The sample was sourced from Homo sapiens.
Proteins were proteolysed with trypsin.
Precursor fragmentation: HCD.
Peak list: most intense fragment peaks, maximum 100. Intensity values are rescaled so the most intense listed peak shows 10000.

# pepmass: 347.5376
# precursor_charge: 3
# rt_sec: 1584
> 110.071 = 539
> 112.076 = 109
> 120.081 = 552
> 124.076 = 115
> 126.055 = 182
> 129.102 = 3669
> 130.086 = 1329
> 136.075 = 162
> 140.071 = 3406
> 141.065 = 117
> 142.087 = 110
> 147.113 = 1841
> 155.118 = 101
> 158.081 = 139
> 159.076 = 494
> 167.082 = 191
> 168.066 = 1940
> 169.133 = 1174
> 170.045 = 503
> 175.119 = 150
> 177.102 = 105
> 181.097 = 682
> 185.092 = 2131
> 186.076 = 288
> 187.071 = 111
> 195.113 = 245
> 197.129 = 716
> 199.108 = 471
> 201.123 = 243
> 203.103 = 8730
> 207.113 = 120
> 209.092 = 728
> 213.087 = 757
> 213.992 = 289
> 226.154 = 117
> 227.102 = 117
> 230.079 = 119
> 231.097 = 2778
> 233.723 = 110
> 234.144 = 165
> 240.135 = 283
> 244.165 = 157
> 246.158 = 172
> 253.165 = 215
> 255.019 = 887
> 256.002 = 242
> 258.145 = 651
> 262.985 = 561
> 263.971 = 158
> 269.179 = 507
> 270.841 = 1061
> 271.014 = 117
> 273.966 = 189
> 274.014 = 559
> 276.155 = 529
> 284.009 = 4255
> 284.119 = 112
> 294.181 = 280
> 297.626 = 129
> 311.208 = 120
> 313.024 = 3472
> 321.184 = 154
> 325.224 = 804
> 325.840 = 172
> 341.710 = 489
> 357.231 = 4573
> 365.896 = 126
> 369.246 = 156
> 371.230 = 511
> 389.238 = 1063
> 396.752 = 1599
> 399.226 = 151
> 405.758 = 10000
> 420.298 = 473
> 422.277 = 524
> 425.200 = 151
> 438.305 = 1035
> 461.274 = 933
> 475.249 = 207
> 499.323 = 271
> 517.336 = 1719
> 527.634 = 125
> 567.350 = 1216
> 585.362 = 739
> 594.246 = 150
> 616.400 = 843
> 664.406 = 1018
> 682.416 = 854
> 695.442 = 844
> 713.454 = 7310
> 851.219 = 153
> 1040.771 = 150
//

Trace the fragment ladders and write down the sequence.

Since the precursor at m/z 347.5376 has charge 3+, its neutral mass is 1039.591 Da.

Starting from water plus a proton (19.018), the y series reads from the C-terminus:
y1 147.113: +128.095 = K
y2 276.155: +129.042 = E
y3 389.238: +113.083 = L/I
y4 517.336: +128.098 = K
y5 616.400: +99.064 = V
y6 713.454: +97.054 = P
Subtracting the last y ion from MH+: 327.14 = a gap of unknown composition

b ions in order from the N-terminus, measured from a proton (1.007):
b2 231.097: +230.090 = possibly E + T, or M + V (order not shown)
b4 425.200: +194.103 = tentatively P + P

The complement of y 713.454 lies 97.05 from b 231.097: P

Partial sequence: [gap 230.090]PPVKLEK. Mass does not tell L from I, so L stands for either.

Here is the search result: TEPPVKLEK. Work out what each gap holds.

Gap 230.090 -> TE (230.090)
Calculated mass 1039.591 Da; observed 1039.591 Da.

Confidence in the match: high, 99%
Interpreted peaks:
405.758 → y7²⁺
203.103 → a2
713.454 → y6
357.231 → y6²⁺
129.102 → y1-H2O
231.097 → b2
147.113 → y1
517.336 → y4
396.752 → y7-H2O²⁺
130.086 → y1-NH3
567.350 → int PVKLE
169.133 → int PV-CO
389.238 → y3
270.841 → y7³⁺
438.305 → int PVKL
664.406 → int PPVKLE
461.274 → y8-H2O²⁺
695.442 → y6-H2O
616.400 → y5
325.224 → int PVK
213.087 → b2-H2O
209.092 → int EP-H2O
197.129 → int PV
258.145 → y2-H2O
276.155 → y2
422.277 → int PPVK
371.230 → y3-H2O
199.108 → int EP-CO
294.181 → int PPV
499.323 → y4-H2O
195.113 → int PP
425.200 → b4
227.102 → int EP